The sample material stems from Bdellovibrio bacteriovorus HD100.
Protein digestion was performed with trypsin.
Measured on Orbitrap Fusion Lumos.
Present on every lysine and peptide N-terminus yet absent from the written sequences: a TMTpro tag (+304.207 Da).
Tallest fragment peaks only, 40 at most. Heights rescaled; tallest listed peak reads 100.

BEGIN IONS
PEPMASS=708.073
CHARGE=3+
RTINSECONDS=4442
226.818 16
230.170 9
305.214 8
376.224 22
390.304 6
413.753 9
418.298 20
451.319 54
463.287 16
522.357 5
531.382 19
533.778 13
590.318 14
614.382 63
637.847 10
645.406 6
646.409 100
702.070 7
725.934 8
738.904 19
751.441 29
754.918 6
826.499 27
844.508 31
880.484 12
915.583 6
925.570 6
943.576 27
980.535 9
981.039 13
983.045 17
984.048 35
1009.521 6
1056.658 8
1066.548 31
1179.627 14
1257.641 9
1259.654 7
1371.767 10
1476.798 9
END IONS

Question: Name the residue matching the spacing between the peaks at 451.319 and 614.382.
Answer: Peak-to-peak difference 163.063; matches tyrosine (Y), residue mass 163.063.

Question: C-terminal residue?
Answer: Residue: lysine (K).

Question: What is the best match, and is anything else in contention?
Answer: LLDPTVIGEEHYK, high

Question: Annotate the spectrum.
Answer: {"646.41": "b3", "614.38": "y2", "451.32": "y1", "1066.55": "y6", "844.51": "b5", "751.44": "y3", "943.58": "b6", "826.50": "b5-H2O", "376.22": "y3++", "418.30": "b1", "531.38": "b2", "738.90": "y10++", "590.32": "y7++", "1179.63": "y7", "533.78": "y6++", "880.48": "y4", "1371.77": "b10", "1476.80": "y10", "1056.66": "b7", "305.21": "cleaved tag", "702.07": "parent-H2O+++", "754.92": "b11++", "390.30": "a1", "915.58": "a6", "1009.52": "y5", "925.57": "b6-H2O"}

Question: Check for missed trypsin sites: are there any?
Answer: Count: 0.